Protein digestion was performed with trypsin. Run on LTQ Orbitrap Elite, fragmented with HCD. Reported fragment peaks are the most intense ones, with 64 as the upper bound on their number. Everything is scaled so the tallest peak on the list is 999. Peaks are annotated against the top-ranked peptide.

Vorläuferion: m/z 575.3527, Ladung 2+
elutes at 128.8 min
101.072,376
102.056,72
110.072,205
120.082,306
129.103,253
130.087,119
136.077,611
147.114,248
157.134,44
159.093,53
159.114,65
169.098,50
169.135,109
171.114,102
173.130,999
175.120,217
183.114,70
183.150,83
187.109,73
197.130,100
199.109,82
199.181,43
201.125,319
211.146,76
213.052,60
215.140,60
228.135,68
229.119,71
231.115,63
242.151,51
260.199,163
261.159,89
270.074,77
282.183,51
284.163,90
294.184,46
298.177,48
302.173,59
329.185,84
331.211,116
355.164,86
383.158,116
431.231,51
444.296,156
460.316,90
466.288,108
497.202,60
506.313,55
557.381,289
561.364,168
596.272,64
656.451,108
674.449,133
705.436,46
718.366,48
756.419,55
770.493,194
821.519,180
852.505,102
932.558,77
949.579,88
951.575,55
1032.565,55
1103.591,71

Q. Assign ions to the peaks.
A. 101.07 -> Q immonium, 120.08 -> F immonium, 129.10 -> y1-H2O+, 130.09 -> y1-NH3+, 147.11 -> y1+, 173.13 -> a2+, 183.11 -> b2-H2O+, 201.13 -> b2+, 260.20 -> y2+, 284.16 -> internal LTS-H2O, 302.17 -> internal LTS, 329.19 -> b3+, 460.32 -> y4+, 466.29 -> y8-H2O++, 561.36 -> y5+, 674.45 -> y6+, 821.52 -> y7+, 932.56 -> y8-NH3+, 949.58 -> y8+

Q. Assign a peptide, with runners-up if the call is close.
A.
1) SLQFLTSIIK: 0.99
Another precursor seems to contribute: TPVFAVAGLFK [z=2] - 199.11 -> b2+, 294.18 -> y2+, 298.18 -> b3+, 705.44 -> y7+, 852.51 -> y8+, 951.58 -> y9+